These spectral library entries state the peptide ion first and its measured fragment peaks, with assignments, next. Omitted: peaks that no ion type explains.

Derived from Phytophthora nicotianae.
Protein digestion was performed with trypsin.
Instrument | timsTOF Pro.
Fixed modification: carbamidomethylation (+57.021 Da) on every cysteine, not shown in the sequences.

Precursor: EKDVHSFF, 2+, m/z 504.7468
<peaks>
313.153 ... 93 "y2"
352.165 ... 51 "internal-DVH"
373.176 ... 51 "b3"
413.201 ... 122 "b7-18^2"
422.203 ... 113 "b7^2"
439.198 ... 235 "internal-DVHS"
454.229 ... 59 "b4-18"
472.238 ... 72 "b4"
519.235 ... 72 "y4-18"
537.247 ... 143 "y4"
591.288 ... 481 "b5-18"
609.301 ... 441 "b5"
636.314 ... 70 "y5"
678.326 ... 893 "b6-18"
696.338 ... 484 "b6"
733.342 ... 136 "y6-18"
751.346 ... 847 "y6"
825.398 ... 572 "b7-18"
843.412 ... 350 "b7"
861.420 ... 93 "y7-18"
1008.482 ... 999 "p"
</peaks>
P(correct): 99%

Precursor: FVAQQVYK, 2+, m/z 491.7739
<peaks>
219.151 ... 23 "a2"
247.148 ... 12 "b2"
310.176 ... 14 "y2"
409.247 ... 29 "y3"
427.235 ... 46 "internal-VAQQ"
537.307 ... 46 "y4"
648.346 ... 40 "y5-17"
665.368 ... 118 "y5"
719.376 ... 47 "y6-17"
736.404 ... 999 "y6"
835.471 ... 223 "y7"
</peaks>
P(correct): 99%

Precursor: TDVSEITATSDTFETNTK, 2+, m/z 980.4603
<peaks>
362.206 ... 11 "y3"
403.184 ... 13 "b4"
463.254 ... 12 "y4"
514.217 ... 34 "b5-18"
532.226 ... 56 "b5"
592.295 ... 48 "y5"
627.305 ... 74 "b6-18"
645.313 ... 189 "b6"
718.369 ... 16 "a7"
728.353 ... 49 "b7-18"
739.365 ... 50 "y6"
746.361 ... 120 "b7"
799.385 ... 87 "b8-18"
817.395 ... 99 "b8"
823.387 ... 13 "y7-17"
840.422 ... 19 "y7"
900.438 ... 27 "b9-18"
918.444 ... 46 "b9"
955.442 ... 37 "y8"
987.473 ... 12 "b10-18"
1042.477 ... 136 "y9"
1120.507 ... 17 "b11"
1143.522 ... 160 "y10"
1214.558 ... 87 "y11"
1221.565 ... 11 "b12"
1297.590 ... 18 "y12-18"
1315.610 ... 200 "y12"
1428.693 ... 13 "y13"
1743.836 ... 46 "y16"
1959.915 ... 999 "p"
</peaks>
P(correct): 99%

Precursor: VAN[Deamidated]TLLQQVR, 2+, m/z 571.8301
<peaks>
401.203 ... 174 "internal-AN[Deamidated]TL"
472.280 ... 87 "a5"
486.770 ... 78 "y8^2"
500.271 ... 70 "b5"
530.306 ... 357 "y4"
626.364 ... 78 "y5-17"
643.394 ... 974 "y5"
756.480 ... 329 "y6"
954.537 ... 155 "y8-18"
972.548 ... 999 "y8"
1043.568 ... 533 "y9"
</peaks>
P(correct): 98%